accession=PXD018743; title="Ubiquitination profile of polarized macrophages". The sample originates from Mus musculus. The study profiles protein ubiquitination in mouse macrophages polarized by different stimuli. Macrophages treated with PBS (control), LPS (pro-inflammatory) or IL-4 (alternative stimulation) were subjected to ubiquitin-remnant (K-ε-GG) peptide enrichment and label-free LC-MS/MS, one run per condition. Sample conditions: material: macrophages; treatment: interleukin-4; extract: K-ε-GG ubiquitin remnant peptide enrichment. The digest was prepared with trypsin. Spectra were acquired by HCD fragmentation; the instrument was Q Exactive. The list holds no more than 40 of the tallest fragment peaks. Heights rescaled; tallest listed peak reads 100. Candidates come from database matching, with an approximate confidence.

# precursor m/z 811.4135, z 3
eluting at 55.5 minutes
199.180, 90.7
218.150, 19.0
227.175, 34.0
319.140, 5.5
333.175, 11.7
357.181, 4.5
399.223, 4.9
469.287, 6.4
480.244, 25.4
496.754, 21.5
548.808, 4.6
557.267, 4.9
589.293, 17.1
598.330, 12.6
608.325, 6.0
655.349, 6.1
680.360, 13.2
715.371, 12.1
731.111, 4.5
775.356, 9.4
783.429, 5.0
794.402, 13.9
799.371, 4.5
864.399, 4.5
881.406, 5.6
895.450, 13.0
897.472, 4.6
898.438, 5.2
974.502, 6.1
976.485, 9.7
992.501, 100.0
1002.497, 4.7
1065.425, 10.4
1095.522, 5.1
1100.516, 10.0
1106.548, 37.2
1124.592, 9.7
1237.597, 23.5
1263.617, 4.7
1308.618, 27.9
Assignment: LIGDAAK[+114.0429]NQVAMNPTNTVFDAK (99%)
PTMs: a diglycine remnant of ubiquitin on K7; Molecular formula: C104H170N30O35S; Calculated mass: 2431.2166 Da; Precursor mass error: +0.9 ppm; Source protein: Heat shock cognate 71 kDa protein (Hspa8, P63017); Precursor neutral mass: 2431.219 Da; Order not shown by the fragments: G3-D4, A5-K7, Q9-V10, T17-V18, A21-K22
Assigned peaks: 992.501 y9 | 199.180 a2 | 1106.548 y10 | 227.175 b2 | 1308.618 y12 | 480.244 y4 | 496.754 y9 2+ | 218.150 y2 | 794.402 y7 | 680.360 y6 | 895.450 y8 | 598.330 b11 2+ | 333.175 y3 | 1124.592 b10 | 783.429 b7 | 399.223 b4 | 897.472 b8